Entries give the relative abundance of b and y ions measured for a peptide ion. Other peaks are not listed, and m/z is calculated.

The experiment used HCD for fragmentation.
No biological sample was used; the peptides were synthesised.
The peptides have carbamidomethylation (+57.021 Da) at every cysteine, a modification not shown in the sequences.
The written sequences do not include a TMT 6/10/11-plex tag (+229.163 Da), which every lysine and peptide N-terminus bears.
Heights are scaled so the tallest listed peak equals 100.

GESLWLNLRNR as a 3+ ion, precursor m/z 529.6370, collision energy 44
175.119 41 y1
223.135 1 y3++
279.677 4 y4++
287.192 7 b1
289.162 17 y2
336.699 3 y5++
393.241 5 y6++
416.234 39 b2
445.263 2 y3
486.280 8 y7++
503.266 100 b3
542.822 3 y8++
558.347 4 y4
586.338 12 y9++
616.350 82 b4
649.875 3 b9++
650.860 3 y10++
672.390 6 y5
706.896 6 b10++
785.474 5 y6
802.430 19 b5
915.514 3 b6
971.553 4 y7
1029.557 2 b7

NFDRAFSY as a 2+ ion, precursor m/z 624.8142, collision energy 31
182.081 33 y1
269.113 50 y2
381.708 67 b4++
417.227 17 b5++
490.761 33 b6++
491.282 17 b2
534.277 67 b7++
606.308 100 b3
643.320 83 y5
905.415 17 y7

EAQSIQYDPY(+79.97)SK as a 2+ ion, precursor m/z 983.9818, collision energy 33
359.213 12 b1
376.276 11 y1
430.250 9 b2
463.308 7 y2
558.308 15 b3
645.341 15 b4
706.337 1 y3
758.425 16 b5
803.390 100 y4
886.483 16 b6
918.417 11 y5
1049.547 9 b7
1081.480 8 y6
1164.573 59 b8
1209.539 1 y7
1322.623 3 y8
1409.655 3 y9
1608.751 2 y11

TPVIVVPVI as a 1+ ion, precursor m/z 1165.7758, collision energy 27
328.223 2 y3
331.218 7 b1
527.339 6 b3
640.423 16 b4
739.492 41 b5
835.565 2 y8
838.560 100 b6
1034.681 5 b8

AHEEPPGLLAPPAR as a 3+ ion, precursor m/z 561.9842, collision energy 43
172.108 2 y3++
175.119 29 y1
219.637 26 b2++
220.634 10 y4++
246.156 2 y2
284.158 32 b3++
301.207 64 b1
343.209 21 y3
348.679 18 b4++
397.206 65 b5++
438.266 100 b2
440.262 96 y4
445.732 2 b6++
446.274 4 y9++
474.243 13 b7++
494.801 12 y10++
511.299 58 y5
567.309 64 b3
624.383 47 y6
696.351 75 b4
737.467 9 y7
793.404 5 b5
794.488 33 y8
891.541 51 y9
947.478 5 b7
988.594 7 y10
1060.562 2 b8

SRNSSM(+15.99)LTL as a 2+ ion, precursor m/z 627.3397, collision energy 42
132.102 36 y1
233.150 100 y2
317.202 6 b1
337.693 18 b4++
381.209 82 b5++
454.727 77 b6++
473.303 11 b2
511.269 12 b7++
561.792 6 b8++
587.346 8 b3
674.378 6 b4
761.410 23 b5
908.446 9 b6

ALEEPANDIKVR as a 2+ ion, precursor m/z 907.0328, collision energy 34
175.119 35 y1
274.187 6 y2
301.207 78 b1
414.291 51 b2
487.303 68 y6++
543.334 81 b3
571.348 33 y8++
631.445 4 y3
635.869 15 y9++
672.377 100 b4
744.529 98 y4
756.933 12 y11++
769.429 5 b5
770.443 16 b10++
819.977 14 b11++
859.556 8 y5
954.509 5 b7
973.599 4 y6
1044.636 4 y7
1069.536 40 b8
1141.689 76 y8
1270.732 24 y9
1399.774 18 y10
1512.858 12 y11
1638.947 5 b11

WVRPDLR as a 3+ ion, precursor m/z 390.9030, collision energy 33
175.119 17 y1
250.645 7 y4++
288.203 100 y2
336.213 14 b3++
378.230 3 y6++
384.740 1 b4++
403.230 5 y3
416.250 18 b1
442.253 88 b5++
498.795 3 b6++
500.283 17 y4
515.318 9 b2

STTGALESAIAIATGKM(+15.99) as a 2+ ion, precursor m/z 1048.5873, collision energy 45
317.202 52 b1
418.250 39 b2
519.298 28 b3
576.319 66 b4
647.356 100 b5
760.440 48 b6
889.483 45 b7
890.490 10 y16++
976.515 39 b8
1047.552 30 b9
1160.636 13 b10
1231.673 10 b11
1344.757 3 b12

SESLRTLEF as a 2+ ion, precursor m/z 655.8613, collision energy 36
166.086 20 y1
295.129 6 y2
317.202 24 b1
401.735 48 b5++
408.213 2 y3
446.245 33 b2
452.258 21 b6++
508.801 23 b7++
533.277 64 b3
573.322 100 b8++
646.361 58 b4
665.362 12 y5
778.446 9 y6
802.462 3 b5
865.478 52 y7
994.520 22 y8

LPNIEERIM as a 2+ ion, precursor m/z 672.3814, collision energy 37
150.058 3 y1
263.142 4 y2
343.254 74 b1
419.243 16 y3
440.307 2 b2
501.258 2 y8++
541.314 28 b7++
548.286 35 y4
554.350 21 b3
597.856 3 b8++
667.434 20 b4
677.329 6 y5
790.413 5 y6
796.477 24 b5
904.456 6 y7
925.519 10 b6
1001.508 100 y8

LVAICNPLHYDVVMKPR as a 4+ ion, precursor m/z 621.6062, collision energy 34
175.119 15 y1
343.254 8 b1
442.323 8 b2
458.590 23 y9+++
479.807 27 y6++
513.360 54 b3
528.636 31 y11+++
537.321 15 y7++
618.852 50 y8++
626.444 46 b4
687.382 100 y9++
743.924 23 y10++
763.405 12 b11++
786.474 12 b5
792.450 42 y11++
849.472 15 y12++
900.517 42 b6
929.487 8 y13++
1110.654 8 b8